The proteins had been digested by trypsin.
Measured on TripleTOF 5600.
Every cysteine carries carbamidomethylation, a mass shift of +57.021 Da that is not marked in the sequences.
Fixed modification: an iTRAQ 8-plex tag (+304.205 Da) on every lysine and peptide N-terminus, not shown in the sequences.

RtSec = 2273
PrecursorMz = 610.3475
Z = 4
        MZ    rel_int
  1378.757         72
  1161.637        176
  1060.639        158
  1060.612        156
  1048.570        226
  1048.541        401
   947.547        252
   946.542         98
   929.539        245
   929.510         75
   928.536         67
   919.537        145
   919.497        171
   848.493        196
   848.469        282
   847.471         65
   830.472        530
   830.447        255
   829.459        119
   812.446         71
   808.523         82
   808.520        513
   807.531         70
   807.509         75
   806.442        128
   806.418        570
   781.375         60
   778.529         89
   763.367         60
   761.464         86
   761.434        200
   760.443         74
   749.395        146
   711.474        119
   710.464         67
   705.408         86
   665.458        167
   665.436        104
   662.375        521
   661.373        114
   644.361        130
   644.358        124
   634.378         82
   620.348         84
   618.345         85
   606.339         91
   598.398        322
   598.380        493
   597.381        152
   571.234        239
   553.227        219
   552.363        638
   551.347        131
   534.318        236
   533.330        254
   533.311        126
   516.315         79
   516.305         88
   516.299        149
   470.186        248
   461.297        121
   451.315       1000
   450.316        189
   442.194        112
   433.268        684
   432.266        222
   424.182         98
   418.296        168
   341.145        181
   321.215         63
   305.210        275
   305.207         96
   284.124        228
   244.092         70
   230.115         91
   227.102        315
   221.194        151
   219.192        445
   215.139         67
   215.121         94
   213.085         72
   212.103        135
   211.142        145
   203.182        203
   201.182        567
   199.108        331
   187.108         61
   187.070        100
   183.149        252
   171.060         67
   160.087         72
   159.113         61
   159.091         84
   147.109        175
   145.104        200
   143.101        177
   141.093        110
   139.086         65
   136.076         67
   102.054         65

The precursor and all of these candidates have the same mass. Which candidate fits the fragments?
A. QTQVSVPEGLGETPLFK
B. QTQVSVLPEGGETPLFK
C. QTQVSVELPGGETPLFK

Answer: B
b and y ions matched: 10 for A, 12 for B and 10 for C.

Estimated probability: 0.99
Peak annotations:
- 102.054: imm. E
- 244.092: internal EGG
- 284.124: internal PEG
- 305.210: tag ion
- 341.145: internal PEGG
- 433.268: b1
- 451.315: y1
- 470.186: internal PEGGE
- 516.305: b2-H2O
- 534.318: b2
- 571.234: internal PEGGET
- 598.380: y2
- 634.378: a3
- 644.361: b3-H2O
- 662.375: b3
- 711.474: y3
- 761.434: b4
- 808.523: y4
- 830.472: b5-H2O
- 848.469: b5
- 929.539: b6-H2O
- 947.547: b6
- 1060.639: b7
- 1378.757: y10